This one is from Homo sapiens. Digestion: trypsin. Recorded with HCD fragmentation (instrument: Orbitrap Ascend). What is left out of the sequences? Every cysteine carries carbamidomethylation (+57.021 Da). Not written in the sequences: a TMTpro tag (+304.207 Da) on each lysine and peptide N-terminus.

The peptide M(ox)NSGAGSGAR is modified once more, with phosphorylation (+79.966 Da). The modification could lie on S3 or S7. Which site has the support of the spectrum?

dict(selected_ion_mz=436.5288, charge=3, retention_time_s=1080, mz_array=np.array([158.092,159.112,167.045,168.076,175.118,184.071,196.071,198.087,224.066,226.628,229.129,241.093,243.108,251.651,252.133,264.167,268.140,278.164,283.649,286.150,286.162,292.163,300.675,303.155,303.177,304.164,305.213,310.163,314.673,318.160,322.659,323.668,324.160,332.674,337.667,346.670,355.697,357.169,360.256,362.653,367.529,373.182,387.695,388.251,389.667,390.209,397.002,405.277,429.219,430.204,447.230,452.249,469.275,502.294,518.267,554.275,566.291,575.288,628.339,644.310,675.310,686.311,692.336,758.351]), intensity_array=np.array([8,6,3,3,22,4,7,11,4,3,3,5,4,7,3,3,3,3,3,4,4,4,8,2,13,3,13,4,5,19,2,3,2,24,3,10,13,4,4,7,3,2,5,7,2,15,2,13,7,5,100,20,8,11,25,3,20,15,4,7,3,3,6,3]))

Looking at y5 at 447.230, y6 at 518.267 and y7 at 575.288, the match is with S3, not with S7. Answer: S3 (M(ox)NS(ph)GAGSGAR).

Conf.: almost certain
Peak annotations:
ion	m/z
y1-NH3	158.092
y1	175.118
y2-NH3	229.129
y3-NH3	286.150
y3	303.177
intact tag	305.213
y8-H3PO4++	322.659
y4-NH3	373.182
y4	390.209
y5-H2O	429.219
y5-NH3	430.204
y5	447.230
b1	452.249
b2-CH4SO	502.294
y6	518.267
b2	566.291
y7	575.288
y8-H3PO4	644.310
b4-H3PO4	692.336
y9-H3PO4	758.351